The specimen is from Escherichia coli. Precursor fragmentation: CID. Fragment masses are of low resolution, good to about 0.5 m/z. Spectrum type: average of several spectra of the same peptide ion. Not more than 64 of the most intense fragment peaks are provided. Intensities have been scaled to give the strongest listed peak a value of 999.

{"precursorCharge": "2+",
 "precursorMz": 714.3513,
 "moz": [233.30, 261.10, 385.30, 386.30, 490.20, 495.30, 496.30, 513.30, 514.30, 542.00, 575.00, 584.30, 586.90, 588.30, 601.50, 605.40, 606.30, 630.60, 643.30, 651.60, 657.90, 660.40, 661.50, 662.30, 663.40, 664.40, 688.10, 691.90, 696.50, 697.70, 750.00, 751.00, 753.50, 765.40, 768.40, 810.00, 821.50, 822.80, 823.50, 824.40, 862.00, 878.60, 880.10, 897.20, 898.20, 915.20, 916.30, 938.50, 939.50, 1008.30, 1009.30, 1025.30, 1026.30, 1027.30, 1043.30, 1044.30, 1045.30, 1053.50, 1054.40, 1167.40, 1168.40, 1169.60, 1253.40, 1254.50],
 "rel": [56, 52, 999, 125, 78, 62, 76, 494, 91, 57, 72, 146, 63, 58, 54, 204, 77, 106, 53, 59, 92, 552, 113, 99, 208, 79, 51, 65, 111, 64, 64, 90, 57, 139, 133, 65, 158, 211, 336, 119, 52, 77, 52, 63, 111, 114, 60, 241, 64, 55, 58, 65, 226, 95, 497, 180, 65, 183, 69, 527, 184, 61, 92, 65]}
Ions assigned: y3 (385.30) | y4 (513.30) | y5 (660.40) | y6 (823.50) | y7 (938.50) | y8 (1053.50) | y9 (1167.40) | y9++ (584.30) | y10++ (657.90) | b2 (261.10) | b4 (490.20) | b5 (605.40) | b6 (768.40) | b8 (1043.30) | y4-H2O (495.30) | y4-NH3 (496.30) | y5-NH3 (643.30) | b5-NH3 (588.30) | a2 (233.30) | y3 13C (386.30) | y4 13C (514.30) | b5 13C (606.30) | y5 13C (661.50) | y6 13C (824.40) | y7 13C (939.50) | b8 13C (1044.30) | y8 13C (1054.40) | y9 13C (1168.40)
Candidate peptides:
1) LFNDDYFQPLR (confidence 99%)
Modified residues: none; Molecular formula: C67H94N16O19; Theoretical neutral mass: 1426.6881 Da; Species: Escherichia coli; Stretches of unproven order: P9-R11